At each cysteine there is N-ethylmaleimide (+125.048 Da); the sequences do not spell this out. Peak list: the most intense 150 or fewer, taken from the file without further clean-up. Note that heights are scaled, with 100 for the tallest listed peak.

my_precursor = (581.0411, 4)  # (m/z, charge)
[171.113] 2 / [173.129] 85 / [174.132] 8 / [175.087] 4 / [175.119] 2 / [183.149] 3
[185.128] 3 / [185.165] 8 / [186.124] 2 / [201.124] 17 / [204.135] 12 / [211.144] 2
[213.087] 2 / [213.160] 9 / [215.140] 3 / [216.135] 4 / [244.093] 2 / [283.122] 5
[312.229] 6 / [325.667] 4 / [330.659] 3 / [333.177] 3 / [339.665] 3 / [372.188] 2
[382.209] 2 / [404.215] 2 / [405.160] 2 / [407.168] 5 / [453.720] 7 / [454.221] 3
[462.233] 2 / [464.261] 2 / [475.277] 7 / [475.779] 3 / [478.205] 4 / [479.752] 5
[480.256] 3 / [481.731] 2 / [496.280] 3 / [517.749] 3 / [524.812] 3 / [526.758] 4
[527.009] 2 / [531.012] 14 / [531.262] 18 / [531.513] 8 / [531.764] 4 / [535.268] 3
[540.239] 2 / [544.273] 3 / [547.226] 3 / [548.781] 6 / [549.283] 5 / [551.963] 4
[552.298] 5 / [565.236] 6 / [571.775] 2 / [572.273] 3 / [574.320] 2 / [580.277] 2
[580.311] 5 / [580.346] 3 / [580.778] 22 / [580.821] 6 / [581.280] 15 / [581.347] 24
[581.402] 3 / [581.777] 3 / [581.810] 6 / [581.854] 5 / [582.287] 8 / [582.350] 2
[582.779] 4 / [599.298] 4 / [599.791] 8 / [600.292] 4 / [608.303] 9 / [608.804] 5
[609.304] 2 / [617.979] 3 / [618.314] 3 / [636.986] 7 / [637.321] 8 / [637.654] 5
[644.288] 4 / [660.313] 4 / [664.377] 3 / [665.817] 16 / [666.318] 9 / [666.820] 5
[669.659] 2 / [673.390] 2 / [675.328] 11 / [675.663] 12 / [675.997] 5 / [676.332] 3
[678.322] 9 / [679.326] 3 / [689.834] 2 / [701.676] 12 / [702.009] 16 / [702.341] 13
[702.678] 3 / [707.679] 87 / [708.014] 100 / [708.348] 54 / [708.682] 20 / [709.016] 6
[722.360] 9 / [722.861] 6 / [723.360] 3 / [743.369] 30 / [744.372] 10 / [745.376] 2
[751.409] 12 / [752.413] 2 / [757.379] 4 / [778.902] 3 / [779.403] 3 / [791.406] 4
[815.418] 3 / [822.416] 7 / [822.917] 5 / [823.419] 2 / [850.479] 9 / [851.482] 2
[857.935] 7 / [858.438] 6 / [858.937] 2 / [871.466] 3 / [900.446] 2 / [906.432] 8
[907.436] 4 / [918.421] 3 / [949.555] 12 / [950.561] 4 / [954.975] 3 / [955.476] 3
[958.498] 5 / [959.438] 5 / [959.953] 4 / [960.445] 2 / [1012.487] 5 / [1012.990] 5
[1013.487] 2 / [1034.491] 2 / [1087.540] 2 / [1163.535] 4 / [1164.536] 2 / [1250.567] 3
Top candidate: SIPN[Deamidated]GHASILDQESKPNQAEGK - very high, 98%
PTMs: deamidation on N4 | Precursor mass error: +2.5 ppm | Taxon: Drosophila melanogaster | Precursor neutral mass: 2320.135 Da
Peak labels:
708.014 y20^3 M+1
707.679 y20^3
173.129 a2
708.348 y20^3 M+2
743.369 y7
708.682 y20^3 M+3
531.262 y20^4 M+1
201.124 b2
665.817 y12^2
531.012 y20^4
204.135 y2
675.663 y19^3 M+1
675.328 y19^3
744.372 y7 M+1
666.318 y12^2 M+1
722.360 y13^2
678.322 b7
608.303 y11^2
599.791 y11-NH3^2
637.321 y18^3 M+1
531.513 y20^4 M+2
174.132 a2 M+1
636.986 y18^3
822.416 y15^2
857.935 y16^2
722.861 y13^2 M+1
565.236 int PN[Deamidated]GHAS
858.438 y16^2 M+1
822.917 y15^2 M+1
479.752 y9^2
608.804 y11^2 M+1
958.498 y9
675.997 y19^3 M+2
637.654 y18^3 M+2
666.820 y12^2 M+2
407.168 int PN[Deamidated]GH
1012.990 y19^2 M+1
1012.487 y19^2
599.298 y11-H2O^2
600.292 y11-NH3^2 M+1
216.135 int SK
478.205 int PN[Deamidated]GHA
660.313 b7-H2O
531.764 y20^4 M+3
535.268 y10-H2O^2
723.360 y13^2 M+2
954.975 y18^2
779.403 y14^2 M+1
480.256 y9^2 M+1
544.273 y10^2
871.466 y8
618.314 y17^3 M+1
339.665 b7^2
778.902 y14^2
679.326 b7 M+1
333.177 y3
183.149 int IP-CO
955.476 y18^2 M+1
617.979 y17^3
676.332 y19^3 M+3
330.659 b7-H2O^2
372.188 y7^2
213.087 int PN[Deamidated]
186.124 y2-H2O
609.304 y11^2 M+2
244.093 int DQ
1087.540 y10
404.215 y4
745.376 y7 M+2
858.937 y16^2 M+2
211.144 int IP
823.419 y15^2 M+2
540.239 int PNQAE
1013.487 y19^2 M+2

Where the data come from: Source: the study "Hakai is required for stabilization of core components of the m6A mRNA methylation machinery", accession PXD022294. The sample was taken from Drosophila melanogaster. Experimental condition: strain: S2R+; material: cells; silac mix: Hakai knockdown (heavy) vs lacZ control knockdown (light), forward. The peptides come from proteins digested with trypsin. Recorded with HCD fragmentation (instrument: Q Exactive Plus).